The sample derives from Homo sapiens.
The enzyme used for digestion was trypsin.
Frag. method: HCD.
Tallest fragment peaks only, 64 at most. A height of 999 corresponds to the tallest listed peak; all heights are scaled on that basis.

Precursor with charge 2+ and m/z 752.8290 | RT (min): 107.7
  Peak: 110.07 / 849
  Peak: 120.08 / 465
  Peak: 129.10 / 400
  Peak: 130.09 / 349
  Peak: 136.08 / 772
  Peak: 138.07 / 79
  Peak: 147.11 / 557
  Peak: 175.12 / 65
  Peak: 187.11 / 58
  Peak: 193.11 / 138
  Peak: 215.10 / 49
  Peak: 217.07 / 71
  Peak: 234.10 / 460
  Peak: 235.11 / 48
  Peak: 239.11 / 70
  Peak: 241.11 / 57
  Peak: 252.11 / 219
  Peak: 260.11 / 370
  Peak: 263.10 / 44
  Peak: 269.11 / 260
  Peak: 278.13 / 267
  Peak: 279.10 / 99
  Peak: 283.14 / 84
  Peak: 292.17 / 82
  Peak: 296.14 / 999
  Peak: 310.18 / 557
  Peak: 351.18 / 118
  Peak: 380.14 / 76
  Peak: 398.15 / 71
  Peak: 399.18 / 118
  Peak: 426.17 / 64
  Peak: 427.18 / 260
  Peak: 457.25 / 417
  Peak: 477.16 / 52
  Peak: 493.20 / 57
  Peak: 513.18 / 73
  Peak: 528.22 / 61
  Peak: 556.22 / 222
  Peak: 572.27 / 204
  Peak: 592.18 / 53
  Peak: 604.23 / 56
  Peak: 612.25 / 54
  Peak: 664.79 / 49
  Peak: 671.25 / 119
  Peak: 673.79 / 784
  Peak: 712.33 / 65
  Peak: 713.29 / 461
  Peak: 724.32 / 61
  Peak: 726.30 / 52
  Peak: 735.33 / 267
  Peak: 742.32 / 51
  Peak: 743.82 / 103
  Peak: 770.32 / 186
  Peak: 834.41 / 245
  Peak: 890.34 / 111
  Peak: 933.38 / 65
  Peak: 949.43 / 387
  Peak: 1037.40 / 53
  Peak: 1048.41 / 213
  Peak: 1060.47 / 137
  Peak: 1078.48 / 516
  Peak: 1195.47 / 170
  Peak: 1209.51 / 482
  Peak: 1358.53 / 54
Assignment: GTHMEN[Deamidated]VYDFYK - near certain, 99%
Modifications: deamidation on N6 | Monoisotopic mass: 1503.6340 Da | Share of listed intensity explained: 82% | Backbone bonds with an ion: 11 of 11 | Protein: Hydroxymethylglutaryl-CoA synthase, mitochondrial (HMGCS2, P54868) | Residues: 232-243 | Measured neutral mass: 1503.643 Da
Fragment annotation: 110.07 = immonium H, 120.08 = immonium F, 129.10 = y1-H2O, 130.09 = y1-NH3, 136.08 = immonium Y, 147.11 = y1, 187.11 = internal N[Deamidated]V-CO, 215.10 = internal N[Deamidated]V, 235.11 = internal DF-CO, 239.11 = internal TH, 241.11 = internal HM-CO, 263.10 = internal DF, 269.11 = internal HM, 278.13 = b3-H2O, 279.10 = internal YD, 292.17 = y2-H2O, 296.14 = b3, 310.18 = y2, 380.14 = internal HME-H2O, 398.15 = internal HME, 399.18 = a4, 426.17 = internal YDF, 427.18 = b4, 457.25 = y3, 493.20 = internal N[Deamidated]VYD, 513.18 = internal HMEN[Deamidated], 528.22 = a5, 556.22 = b5, 572.27 = y4, 664.79 = y10-H2O++, 671.25 = b6, 673.79 = y10++, 724.32 = y11++, 735.33 = y5, 742.32 = a7, 743.82 = precursor-H2O++, 770.32 = b7, 834.41 = y6, 933.38 = b8, 949.43 = y7, 1048.41 = b9, 1060.47 = y8-H2O, 1078.48 = y8, 1195.47 = b10, 1209.51 = y9, 1358.53 = b11